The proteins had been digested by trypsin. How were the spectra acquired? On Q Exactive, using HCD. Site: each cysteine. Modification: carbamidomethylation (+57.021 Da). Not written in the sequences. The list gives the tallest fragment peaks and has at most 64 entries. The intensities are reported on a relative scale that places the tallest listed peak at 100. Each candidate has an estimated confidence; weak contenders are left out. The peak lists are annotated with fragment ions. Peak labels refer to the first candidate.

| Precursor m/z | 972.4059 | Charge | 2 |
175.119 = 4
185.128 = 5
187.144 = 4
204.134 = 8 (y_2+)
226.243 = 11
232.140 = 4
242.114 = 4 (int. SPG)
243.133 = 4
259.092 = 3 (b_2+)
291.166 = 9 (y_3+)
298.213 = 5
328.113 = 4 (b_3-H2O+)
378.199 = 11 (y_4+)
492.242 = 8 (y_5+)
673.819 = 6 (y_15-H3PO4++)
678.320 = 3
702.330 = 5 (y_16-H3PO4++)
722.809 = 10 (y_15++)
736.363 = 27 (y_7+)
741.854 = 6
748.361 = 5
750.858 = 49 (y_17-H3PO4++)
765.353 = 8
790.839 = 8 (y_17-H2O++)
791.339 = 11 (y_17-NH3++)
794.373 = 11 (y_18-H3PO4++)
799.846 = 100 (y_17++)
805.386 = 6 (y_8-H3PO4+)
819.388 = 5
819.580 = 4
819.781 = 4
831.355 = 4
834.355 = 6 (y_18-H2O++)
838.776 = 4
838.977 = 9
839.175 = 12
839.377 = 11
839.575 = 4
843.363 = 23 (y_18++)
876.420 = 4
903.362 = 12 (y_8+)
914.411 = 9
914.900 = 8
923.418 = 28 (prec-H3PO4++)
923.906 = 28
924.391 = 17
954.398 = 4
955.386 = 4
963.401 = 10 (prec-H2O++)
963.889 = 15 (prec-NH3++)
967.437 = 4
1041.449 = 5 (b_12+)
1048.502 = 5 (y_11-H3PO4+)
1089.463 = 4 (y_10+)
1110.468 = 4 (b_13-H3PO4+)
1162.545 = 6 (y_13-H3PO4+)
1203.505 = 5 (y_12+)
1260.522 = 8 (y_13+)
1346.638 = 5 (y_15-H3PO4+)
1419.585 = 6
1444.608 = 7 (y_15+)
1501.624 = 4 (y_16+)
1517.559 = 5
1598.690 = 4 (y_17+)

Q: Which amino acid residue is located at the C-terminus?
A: Lysine, K.

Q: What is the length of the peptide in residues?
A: 20 amino acid residues.

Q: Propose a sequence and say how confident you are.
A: EESPGPSGGGSVS(ph)PFNSSGK (0.99)

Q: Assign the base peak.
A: The peak at m/z 799.846 is y_17++: the last 17 residues (PGPSGGGSVSPFNSSGK), charge 2+.